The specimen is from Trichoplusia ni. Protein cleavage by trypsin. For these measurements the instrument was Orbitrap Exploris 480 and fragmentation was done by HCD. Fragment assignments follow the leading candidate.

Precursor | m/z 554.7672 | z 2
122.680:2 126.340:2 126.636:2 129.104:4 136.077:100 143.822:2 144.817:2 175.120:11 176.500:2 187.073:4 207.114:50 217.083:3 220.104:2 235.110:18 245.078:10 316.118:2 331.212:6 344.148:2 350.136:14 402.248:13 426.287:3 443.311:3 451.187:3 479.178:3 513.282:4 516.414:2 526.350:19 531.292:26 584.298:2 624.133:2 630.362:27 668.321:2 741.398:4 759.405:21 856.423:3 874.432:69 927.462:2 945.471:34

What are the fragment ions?
136.077 [immonium Y]; 175.120 [y1]; 187.073 [internal-AD]; 207.114 [a2]; 217.083 [internal-DE-CO]; 235.110 [b2]; 245.078 [internal-DE]; 316.118 [internal-ADE]; 331.212 [y3]; 344.148 [internal-DEV]; 350.136 [b3]; 402.248 [y4]; 451.187 [a4]; 479.178 [b4]; 513.282 [y5-H2O]; 531.292 [y5]; 630.362 [y6]; 741.398 [y7-H2O]; 759.405 [y7]; 856.423 [y8-H2O]; 874.432 [y8]; 927.462 [y9-H2O]; 945.471 [y9]

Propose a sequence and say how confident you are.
{"YADEVEAGVR": "secure, 99%"}

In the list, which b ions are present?
b2, b3 and b4.

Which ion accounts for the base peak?
The peak at m/z 136.077 is assigned to immonium Y, which represents the immonium ion of tyrosine.